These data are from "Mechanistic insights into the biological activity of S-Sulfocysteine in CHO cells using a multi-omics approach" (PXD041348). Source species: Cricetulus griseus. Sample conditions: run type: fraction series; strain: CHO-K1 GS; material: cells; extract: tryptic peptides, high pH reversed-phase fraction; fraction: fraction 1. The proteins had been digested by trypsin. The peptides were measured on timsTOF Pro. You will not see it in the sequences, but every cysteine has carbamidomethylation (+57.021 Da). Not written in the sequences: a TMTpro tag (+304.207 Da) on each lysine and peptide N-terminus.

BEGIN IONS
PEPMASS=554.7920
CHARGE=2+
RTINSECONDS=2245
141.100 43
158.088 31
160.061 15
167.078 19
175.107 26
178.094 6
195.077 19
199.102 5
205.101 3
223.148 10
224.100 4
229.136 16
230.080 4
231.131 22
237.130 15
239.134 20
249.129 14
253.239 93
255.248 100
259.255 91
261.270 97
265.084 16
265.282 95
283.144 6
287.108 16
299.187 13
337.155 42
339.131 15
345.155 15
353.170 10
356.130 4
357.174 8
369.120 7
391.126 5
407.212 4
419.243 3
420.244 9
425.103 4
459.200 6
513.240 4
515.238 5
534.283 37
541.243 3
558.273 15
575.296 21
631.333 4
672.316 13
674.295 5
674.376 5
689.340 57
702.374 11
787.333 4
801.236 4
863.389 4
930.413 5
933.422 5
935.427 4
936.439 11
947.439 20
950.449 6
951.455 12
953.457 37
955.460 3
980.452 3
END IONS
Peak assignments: 407.212 (y3), 575.296 (y5), 689.340 (y6), 420.244 (b1), 534.283 (b2), 631.333 (b3), 702.374 (b4), 558.273 (y5-17), 672.316 (y6-17), 674.376 (a4)
Ranking: {"DNPAMTR": "fairly high"}
Mods: only the fixed ones; Theoretical neutral mass: 1107.5667 Da; Explained intensity: 14%; Neutral mass: 1107.569 Da; Residues the ladder does not order: M5-R7